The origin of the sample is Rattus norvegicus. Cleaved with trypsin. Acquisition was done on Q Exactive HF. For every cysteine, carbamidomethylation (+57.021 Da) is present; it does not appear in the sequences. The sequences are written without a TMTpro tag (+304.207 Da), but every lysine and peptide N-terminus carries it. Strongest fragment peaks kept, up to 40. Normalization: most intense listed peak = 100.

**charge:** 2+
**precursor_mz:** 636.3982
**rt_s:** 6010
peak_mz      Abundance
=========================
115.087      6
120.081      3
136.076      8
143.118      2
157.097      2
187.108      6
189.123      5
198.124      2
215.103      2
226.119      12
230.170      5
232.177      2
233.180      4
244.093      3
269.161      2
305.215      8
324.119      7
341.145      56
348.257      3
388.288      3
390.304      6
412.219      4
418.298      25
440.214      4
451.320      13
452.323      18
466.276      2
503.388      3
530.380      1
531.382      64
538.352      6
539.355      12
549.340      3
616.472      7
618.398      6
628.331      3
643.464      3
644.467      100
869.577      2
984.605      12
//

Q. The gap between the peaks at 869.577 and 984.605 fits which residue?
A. The match is aspartate (D): gap 115.028, residue mass 115.027.

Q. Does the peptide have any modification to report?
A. No, there is none to report.

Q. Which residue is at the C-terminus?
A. It is leucine or isoleucine (L/I).

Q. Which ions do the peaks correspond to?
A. {"157.097": "int. VG", "187.108": "int. DV-CO", "189.123": "y2", "198.124": "int. PQ-CO", "215.103": "int. DV", "226.119": "int. PQ", "244.093": "int. QD", "305.215": "cleaved tag", "341.145": "int. PQD", "390.304": "a1", "418.298": "b1", "440.214": "int. PQDV", "503.388": "a2", "531.382": "b2", "616.472": "a3", "628.331": "y6", "644.467": "b3", "869.577": "b5", "984.605": "b6"}

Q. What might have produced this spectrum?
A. IIIPQDVGL [98%]

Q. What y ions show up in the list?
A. y2 and y6.

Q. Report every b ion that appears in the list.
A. b1, b2, b3, b5 and b6.

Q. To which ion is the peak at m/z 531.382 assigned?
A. The peak at m/z 531.382 is the ion b2, which here means the first 2 residues (II), charge 1+.

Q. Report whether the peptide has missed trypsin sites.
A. No missed sites.